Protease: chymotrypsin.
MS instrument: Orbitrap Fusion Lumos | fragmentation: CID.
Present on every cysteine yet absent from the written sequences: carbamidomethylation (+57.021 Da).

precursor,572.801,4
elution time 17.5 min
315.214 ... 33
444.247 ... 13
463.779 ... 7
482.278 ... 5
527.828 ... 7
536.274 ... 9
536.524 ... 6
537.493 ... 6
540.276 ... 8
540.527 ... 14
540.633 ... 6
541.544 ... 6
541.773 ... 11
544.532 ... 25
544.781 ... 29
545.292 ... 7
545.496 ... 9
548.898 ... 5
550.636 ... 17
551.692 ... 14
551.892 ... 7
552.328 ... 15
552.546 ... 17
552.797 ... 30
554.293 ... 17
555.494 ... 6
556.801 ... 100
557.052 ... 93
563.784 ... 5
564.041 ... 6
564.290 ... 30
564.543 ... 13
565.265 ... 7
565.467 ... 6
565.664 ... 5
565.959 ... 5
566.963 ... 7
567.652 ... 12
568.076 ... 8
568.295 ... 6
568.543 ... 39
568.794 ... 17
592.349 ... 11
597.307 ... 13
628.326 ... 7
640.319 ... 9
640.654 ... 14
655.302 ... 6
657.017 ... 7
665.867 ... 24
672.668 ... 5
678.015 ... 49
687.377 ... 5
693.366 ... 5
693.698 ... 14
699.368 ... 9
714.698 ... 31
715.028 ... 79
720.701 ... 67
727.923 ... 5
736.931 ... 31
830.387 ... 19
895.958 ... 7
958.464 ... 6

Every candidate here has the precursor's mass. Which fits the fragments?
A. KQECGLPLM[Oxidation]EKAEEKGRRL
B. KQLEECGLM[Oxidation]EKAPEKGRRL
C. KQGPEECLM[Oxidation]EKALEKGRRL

Choice B, KQLEECGLM[Oxidation]EKAPEKGRRL. Matched b and y ion counts: 4 for A, 14 for B and 6 for C.

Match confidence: 0.99
Identified fragments: 315.214 = y5^2+, 444.247 = y11^3+, 463.779 = y8^2+, 527.828 = y9^2+, 554.293 = y14^3+, 556.801 = parent-64^4+, 557.052 = parent-64^4+ 13C, 568.295 = parent-18^4+, 568.543 = parent-17^4+, 568.794 = parent-17^4+ 13C, 592.349 = y10^2+, 597.307 = y15^3+, 628.326 = b5, 640.319 = y16^3+, 640.654 = y16^3+ 13C, 665.867 = y11^2+, 678.015 = y17^3+, 720.701 = y18^3+, 830.387 = b14^2+, 958.464 = b8